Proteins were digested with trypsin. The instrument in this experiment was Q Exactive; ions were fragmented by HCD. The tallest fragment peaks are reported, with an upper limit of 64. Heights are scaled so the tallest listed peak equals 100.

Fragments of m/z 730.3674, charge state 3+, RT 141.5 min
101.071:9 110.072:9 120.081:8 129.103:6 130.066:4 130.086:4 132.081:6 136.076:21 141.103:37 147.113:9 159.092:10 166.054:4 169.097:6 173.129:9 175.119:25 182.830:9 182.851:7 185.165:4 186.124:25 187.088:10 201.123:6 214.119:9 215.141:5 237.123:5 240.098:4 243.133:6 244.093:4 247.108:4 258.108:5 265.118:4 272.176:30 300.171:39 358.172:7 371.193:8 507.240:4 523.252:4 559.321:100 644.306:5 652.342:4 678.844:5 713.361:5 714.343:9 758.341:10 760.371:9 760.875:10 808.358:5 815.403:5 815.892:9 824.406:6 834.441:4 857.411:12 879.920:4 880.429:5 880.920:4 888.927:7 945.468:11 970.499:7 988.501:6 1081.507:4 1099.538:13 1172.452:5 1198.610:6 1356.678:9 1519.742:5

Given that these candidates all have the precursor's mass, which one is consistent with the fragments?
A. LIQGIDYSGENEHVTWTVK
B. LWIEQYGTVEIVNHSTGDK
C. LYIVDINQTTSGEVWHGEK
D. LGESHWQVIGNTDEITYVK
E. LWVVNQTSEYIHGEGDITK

B
Matched fragment ions of the b and y series: 1 for A, 16 for B, 1 for C, 2 for D and 4 for E.

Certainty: highly likely, 90%
Not ruled out: LWLEQYGTVEIVNHSTGDK - less likely, 5%
Fragment ions, taking the likeliest candidate:
Q immonium: 101.071
H immonium: 110.072
y1-H2O: 129.103
y1-NH3: 130.086
Y immonium: 136.076
y1: 147.113
W immonium: 159.092
a2: 272.176
b2: 300.171
IEQ internal: 371.193
y5: 507.240
y6: 644.306
b5-H2O: 652.342
y13^2: 678.844
y7: 758.341
y14^2: 760.371
y14^2 iso1: 760.875
b6-H2O: 815.403
y15-NH3^2: 815.892
y15^2: 824.406
y8: 857.411
y16-H2O^2: 879.920
y16-H2O^2 iso1: 880.429
y16^2: 888.927
y17^2: 945.468
y9: 970.499
y10: 1099.538
y11: 1198.610
y13: 1356.678
y14: 1519.742